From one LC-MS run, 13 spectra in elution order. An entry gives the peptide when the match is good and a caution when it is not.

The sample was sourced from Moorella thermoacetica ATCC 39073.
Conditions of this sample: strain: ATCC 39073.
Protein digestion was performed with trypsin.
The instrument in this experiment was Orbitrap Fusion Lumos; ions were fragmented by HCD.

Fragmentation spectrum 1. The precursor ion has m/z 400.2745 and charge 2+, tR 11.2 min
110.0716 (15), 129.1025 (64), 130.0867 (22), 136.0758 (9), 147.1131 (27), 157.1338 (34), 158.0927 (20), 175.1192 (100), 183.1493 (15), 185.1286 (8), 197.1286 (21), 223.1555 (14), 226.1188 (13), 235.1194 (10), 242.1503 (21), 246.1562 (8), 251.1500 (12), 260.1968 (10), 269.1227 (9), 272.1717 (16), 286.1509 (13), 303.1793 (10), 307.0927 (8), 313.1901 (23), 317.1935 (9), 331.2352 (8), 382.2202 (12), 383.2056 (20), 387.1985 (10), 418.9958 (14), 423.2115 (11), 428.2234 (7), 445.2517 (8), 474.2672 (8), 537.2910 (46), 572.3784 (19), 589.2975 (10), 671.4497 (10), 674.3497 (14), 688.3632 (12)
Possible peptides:
#1 KVIGAALK	likely, 75%
#2 KVAAVAIK	long shot, 15%
More than one sequence is compatible with the scan.
Ions assigned for the leading candidate: 129.10: y1-18; 130.09: y1-17; 147.11: y1; 260.20: y2; 331.24: y3; 572.38: y6; 671.45: y7

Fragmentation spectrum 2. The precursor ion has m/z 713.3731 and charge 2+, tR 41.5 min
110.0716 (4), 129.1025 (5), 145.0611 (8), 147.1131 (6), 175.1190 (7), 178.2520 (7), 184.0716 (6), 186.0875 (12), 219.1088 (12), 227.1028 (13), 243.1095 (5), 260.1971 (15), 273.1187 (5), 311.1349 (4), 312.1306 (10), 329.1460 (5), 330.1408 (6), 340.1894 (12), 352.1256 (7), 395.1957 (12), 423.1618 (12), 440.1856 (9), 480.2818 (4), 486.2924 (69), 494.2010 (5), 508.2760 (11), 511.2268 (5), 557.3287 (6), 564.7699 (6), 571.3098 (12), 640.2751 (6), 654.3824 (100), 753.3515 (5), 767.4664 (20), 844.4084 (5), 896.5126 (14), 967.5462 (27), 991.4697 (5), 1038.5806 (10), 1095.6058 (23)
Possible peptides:
#1 LAIHFGSEPPETK	very likely, 90%
Molecular formula: C65H100N16O20 | Calculated monoisotopic mass: 1424.7300 Da | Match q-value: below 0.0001
Ions assigned: 110.07: imm. H; 129.10: y1-18; 147.11: y1; 564.77: y10^2; 571.31: y5; 844.41: y8; 991.47: y9
Likely interfering peptide: GSGQGAAEIPAPEIK, charge 2, m/z 712.87; its peaks: 145.06: b2; 260.20: y2; 330.14: b4; 486.29: y4; 557.33: y5; 654.38: y6; 767.47: y7; 896.51: y8; 967.55: y9; 1038.58: y10; 1095.61: y11

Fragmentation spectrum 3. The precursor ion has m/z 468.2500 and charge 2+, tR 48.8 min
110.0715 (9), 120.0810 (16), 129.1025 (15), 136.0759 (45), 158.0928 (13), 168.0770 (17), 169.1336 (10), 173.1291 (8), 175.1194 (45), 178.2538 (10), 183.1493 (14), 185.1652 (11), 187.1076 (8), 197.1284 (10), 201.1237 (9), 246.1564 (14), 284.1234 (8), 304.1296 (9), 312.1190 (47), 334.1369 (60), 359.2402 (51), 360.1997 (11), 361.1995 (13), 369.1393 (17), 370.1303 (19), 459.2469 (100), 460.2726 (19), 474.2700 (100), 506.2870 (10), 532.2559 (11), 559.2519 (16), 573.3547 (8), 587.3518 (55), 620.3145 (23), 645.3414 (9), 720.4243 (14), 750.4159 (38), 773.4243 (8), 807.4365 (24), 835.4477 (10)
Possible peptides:
#1 QGYLDLAR	near certain, 99%
Molecular formula: C41H66N12O13 | Calculated monoisotopic mass: 934.4872 Da | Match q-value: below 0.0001
Ions assigned: 136.08: imm. Y; 158.09: a2; 168.08: b2-18; 175.12: y1; 246.16: y2; 359.24: y3; 459.25: precursor-18^2; 474.27: y4; 559.25: b5-18; 587.35: y5; 750.42: y6; 807.44: y7

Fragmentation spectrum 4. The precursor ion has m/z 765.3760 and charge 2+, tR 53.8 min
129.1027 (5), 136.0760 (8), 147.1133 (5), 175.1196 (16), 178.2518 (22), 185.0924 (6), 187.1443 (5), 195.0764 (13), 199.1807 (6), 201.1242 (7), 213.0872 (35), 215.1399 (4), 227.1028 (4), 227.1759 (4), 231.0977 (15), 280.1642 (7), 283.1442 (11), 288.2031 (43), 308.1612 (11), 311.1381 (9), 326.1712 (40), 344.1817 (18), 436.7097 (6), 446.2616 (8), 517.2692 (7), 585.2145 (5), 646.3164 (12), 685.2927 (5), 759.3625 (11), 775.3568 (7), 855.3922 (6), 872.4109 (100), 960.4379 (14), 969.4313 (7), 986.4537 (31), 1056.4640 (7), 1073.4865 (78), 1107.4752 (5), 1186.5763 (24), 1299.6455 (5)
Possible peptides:
#1 ETLLSNPEENDLR	near certain, 99%
Molecular formula: C63H104N18O26 | Calculated monoisotopic mass: 1528.7369 Da | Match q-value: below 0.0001
Ions assigned: 175.12: y1; 187.14: internal-TL-28; 199.18: internal-LL-28; 201.12: internal-LS; 213.09: b2-18; 215.14: internal-TL; 227.10: internal-PE; 227.18: internal-LL; 231.10: b2; 288.20: y2; 326.17: b3-18; 344.18: b3; 436.71: y7^2; 517.27: y4; 585.21: internal-PEEND; 646.32: y5; 775.36: y6; 855.39: y7-17; 872.41: y7; 969.43: y8-17; 986.45: y8; 1056.46: y9-17; 1073.49: y9; 1186.58: y10; 1299.65: y11

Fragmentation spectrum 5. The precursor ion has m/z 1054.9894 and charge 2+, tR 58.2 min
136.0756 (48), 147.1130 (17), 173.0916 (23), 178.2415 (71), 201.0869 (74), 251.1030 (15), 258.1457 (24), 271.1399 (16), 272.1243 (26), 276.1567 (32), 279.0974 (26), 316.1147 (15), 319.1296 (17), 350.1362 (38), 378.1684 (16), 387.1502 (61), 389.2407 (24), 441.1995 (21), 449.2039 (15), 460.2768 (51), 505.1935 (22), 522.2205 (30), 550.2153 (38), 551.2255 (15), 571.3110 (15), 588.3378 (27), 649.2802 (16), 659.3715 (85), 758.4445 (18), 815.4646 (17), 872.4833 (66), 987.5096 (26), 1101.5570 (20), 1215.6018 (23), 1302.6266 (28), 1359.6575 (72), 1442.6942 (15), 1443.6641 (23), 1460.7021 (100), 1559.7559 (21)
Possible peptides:
#1 AEADYVTGSNNDGGVAQALEK	near certain, 99%
Molecular formula: C87H137N25O36 | Calculated monoisotopic mass: 2107.9658 Da | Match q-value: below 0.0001
Ions assigned: 136.08: imm. Y; 147.11: y1; 173.09: a2; 201.09: b2; 251.10: internal-DY-28; 258.15: y2-18; 271.14: internal-AQA; 272.12: b3; 276.16: y2; 279.10: internal-DY; 316.11: internal-EAD; 350.14: internal-ADY; 378.17: internal-DYV; 387.15: b4; 389.24: y3; 449.20: internal-ADYV; 460.28: y4; 522.22: a5; 550.22: b5; 571.31: y5-17; 588.34: y5; 649.28: b6; 659.37: y6; 758.44: y7; 815.46: y8; 872.48: y9; 987.51: y10; 1101.56: y11; 1215.60: y12; 1302.63: y13; 1359.66: y14; 1442.69: y15-18; 1443.66: y15-17; 1460.70: y15; 1559.76: y16

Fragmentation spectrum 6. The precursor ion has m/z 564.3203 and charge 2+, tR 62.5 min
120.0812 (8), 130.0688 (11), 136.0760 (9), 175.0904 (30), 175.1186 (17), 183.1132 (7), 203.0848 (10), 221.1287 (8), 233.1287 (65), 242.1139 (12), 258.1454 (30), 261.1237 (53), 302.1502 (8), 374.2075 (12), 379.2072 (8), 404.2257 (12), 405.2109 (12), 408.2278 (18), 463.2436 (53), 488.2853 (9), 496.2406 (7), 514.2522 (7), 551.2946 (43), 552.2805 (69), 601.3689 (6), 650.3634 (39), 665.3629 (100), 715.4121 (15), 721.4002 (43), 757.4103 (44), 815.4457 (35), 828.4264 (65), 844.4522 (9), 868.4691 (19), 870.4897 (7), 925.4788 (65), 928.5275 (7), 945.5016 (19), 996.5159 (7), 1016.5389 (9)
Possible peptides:
#1 SGLLPSDLTPK	toss-up, 60%
#2 something else	toss-up, 40%
Ions assigned: 258.15: b3; 379.21: y7^2; 757.41: y7; 870.49: y8
Likely interfering peptide: MAPYIFTER, charge 2, m/z 564.28; its peaks: 175.12: y1; 203.08: b2; 405.21: y3; 552.28: y4; 665.36: y5; 828.43: y6; 925.48: y7; 996.52: y8

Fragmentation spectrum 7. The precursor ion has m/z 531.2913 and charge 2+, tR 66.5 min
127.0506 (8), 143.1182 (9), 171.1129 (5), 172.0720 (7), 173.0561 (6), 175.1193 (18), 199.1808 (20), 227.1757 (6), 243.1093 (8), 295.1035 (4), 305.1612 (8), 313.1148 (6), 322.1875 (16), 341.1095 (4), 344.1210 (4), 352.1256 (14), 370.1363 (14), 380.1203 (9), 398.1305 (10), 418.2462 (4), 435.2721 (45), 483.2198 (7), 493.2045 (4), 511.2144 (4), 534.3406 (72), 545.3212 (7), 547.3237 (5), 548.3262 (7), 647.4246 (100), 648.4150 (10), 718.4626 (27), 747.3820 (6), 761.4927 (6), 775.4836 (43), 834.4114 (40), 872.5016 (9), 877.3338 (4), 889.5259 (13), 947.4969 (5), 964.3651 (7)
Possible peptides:
#1 GDNGALVIFR	near certain, 99%
Molecular formula: C47H76N14O14 | Calculated monoisotopic mass: 1060.5665 Da | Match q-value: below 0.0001
Ions assigned: 172.07: internal-NG; 173.06: b2; 175.12: y1; 243.11: internal-NGA; 305.16: y2-17; 322.19: y2; 344.12: b4; 398.13: b5-17; 418.25: y3-17; 435.27: y3; 511.21: b6-17; 534.34: y4; 647.42: y5; 718.46: y6; 775.48: y7; 872.50: y8-17; 889.53: y8

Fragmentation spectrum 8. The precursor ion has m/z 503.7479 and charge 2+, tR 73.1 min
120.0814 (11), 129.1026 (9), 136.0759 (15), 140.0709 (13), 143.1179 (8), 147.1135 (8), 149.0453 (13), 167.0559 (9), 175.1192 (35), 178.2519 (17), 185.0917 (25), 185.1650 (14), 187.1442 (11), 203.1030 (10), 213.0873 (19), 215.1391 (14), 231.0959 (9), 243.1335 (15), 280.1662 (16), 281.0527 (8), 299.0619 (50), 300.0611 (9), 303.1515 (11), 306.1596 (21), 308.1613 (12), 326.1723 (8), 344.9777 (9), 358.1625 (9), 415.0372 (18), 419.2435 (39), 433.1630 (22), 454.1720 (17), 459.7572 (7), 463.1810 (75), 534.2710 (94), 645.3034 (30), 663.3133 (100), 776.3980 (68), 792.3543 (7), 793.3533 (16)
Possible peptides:
#1 ETLEDLMR	near certain, 99%
Molecular formula: C41H71N11O16S | Calculated monoisotopic mass: 1005.4801 Da | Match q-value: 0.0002
Ions assigned: 175.12: y1; 187.14: internal-TL-28; 203.10: a2; 213.09: b2-18; 215.14: internal-TL; 231.10: b2; 243.13: internal-LE; 306.16: y2; 326.17: b3-18; 358.16: internal-LED; 419.24: y3; 534.27: y4; 645.30: y5-18; 663.31: y5; 776.40: y6

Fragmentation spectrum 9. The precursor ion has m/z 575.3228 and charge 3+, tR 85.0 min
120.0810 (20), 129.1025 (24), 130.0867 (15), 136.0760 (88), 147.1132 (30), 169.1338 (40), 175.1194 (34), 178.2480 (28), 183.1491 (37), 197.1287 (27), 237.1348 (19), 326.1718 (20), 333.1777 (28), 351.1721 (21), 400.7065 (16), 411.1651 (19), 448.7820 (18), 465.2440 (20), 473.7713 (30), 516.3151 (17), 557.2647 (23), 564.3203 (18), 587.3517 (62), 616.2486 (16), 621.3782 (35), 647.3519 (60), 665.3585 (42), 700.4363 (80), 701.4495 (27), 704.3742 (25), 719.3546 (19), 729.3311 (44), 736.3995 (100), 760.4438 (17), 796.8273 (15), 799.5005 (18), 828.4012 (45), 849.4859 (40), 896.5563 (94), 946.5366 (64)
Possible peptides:
#1 YSGGHNLVPVIAELVR	near certain, 99%
Molecular formula: C78H126N22O22 | Calculated monoisotopic mass: 1722.9417 Da | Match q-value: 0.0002
Ions assigned: 136.08: imm. Y; 175.12: y1; 448.78: y8^2; 516.32: y4; 587.35: y5; 616.25: b6; 700.44: y6; 729.33: b7; 799.50: y7; 828.40: b8; 896.56: y8

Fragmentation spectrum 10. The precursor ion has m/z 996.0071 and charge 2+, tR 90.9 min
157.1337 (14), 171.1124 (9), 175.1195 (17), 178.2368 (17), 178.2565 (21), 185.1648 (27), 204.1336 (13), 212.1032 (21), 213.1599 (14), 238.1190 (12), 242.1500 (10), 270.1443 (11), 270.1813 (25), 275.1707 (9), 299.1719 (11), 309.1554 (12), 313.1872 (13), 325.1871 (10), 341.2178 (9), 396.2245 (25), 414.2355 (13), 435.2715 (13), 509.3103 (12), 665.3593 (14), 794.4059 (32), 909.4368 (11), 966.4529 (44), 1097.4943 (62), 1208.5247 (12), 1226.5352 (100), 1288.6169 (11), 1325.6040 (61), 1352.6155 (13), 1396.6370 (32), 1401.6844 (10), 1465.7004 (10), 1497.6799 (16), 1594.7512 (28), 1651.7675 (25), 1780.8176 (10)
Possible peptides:
#1 AIQTLIEDQLSDEM[Oxidation]LAGK	toss-up, 60%
#2 something else	toss-up, 40%
Ions assigned: 157.13: a2; 204.13: y2; 275.17: y3; 313.19: b3; 396.22: b4-18; 414.24: b4; 509.31: b5-18

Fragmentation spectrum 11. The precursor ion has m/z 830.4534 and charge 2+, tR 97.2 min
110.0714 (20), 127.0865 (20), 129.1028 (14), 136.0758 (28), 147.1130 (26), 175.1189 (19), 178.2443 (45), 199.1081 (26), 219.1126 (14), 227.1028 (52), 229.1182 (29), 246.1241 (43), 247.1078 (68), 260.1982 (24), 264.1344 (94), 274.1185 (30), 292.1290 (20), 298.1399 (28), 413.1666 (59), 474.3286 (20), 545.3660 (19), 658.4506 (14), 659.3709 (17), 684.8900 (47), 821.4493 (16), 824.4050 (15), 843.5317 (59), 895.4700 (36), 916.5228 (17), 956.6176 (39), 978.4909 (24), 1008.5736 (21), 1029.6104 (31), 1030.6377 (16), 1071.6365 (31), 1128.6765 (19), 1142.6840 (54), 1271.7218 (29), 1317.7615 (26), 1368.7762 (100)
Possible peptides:
#1 QYPEADLGQLATIIK	near certain, 99%
Molecular formula: C75H122N18O24 | Calculated monoisotopic mass: 1658.8879 Da | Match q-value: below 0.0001
Ions assigned: 129.10: y1-18; 136.08: imm. Y; 147.11: y1; 199.11: internal-PE-28; 227.10: internal-PE; 229.12: internal-DL; 260.20: y2; 264.13: a2; 274.12: b2-18; 292.13: b2; 298.14: internal-PEA; 413.17: internal-PEAD; 474.33: y4; 545.37: y5; 658.45: y6; 684.89: y13^2; 821.45: precursor-18^2; 843.53: y8; 956.62: y9; 1071.64: y10; 1142.68: y11; 1271.72: y12; 1368.78: y13

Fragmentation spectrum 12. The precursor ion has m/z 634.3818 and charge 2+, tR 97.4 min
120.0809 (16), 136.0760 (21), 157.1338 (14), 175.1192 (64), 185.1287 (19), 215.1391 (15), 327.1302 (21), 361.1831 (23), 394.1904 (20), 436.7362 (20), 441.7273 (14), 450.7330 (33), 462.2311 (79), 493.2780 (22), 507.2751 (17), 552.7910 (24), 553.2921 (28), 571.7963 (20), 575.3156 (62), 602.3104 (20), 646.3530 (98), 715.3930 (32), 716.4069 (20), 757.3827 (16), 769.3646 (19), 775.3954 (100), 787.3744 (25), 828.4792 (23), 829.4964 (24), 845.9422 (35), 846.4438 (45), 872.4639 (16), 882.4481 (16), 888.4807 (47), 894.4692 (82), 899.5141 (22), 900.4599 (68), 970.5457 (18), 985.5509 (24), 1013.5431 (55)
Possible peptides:
#1 LALAAILAMQPR	near certain, 99%
Molecular formula: C57H102N16O14S | Calculated monoisotopic mass: 1266.7482 Da | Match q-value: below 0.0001
Ions assigned: 157.13: a2; 175.12: y1; 185.13: b2; 602.31: y5; 715.39: y6; 828.48: y7; 899.51: y8; 970.55: y9
Likely interfering peptide: LPGDRPYTLLEALTADR, charge 3, m/z 634.34; its peaks: 361.18: y3; 462.23: y4; 575.32: y5; 646.35: y6; 775.40: y7; 888.48: y8; 900.46: b8; 1013.54: b9

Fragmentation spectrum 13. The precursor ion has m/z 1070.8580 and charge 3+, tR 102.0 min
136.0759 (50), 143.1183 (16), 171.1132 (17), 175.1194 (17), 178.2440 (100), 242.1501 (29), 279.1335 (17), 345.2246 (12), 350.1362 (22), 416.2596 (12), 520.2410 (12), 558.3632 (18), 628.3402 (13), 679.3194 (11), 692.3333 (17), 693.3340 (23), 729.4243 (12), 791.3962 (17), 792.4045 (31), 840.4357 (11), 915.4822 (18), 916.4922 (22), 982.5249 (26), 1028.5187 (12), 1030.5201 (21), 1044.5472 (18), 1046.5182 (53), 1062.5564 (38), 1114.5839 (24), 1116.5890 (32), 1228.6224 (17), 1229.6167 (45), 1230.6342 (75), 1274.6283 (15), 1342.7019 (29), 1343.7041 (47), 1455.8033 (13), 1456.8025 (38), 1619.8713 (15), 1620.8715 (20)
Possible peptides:
#1 AVAMYQELRPDVVTMDITMPEM[Oxidation]DGIAAVK	toss-up, 50%
#2 AVAMYQELRPDVVTMDITM[Oxidation]PEMDGIAAVK	long shot, 5%
#3 something else	toss-up, 45%
Too few site-determining ions to place the modification firmly.
Ions assigned for the leading candidate: 136.08: imm. Y; 143.12: a2; 171.11: b2; 242.15: b3; 558.36: y6; 982.52: y10-64; 1028.52: y10-18; 1044.55: b9-18; 1046.52: y10; 1062.56: b9; 1274.63: b11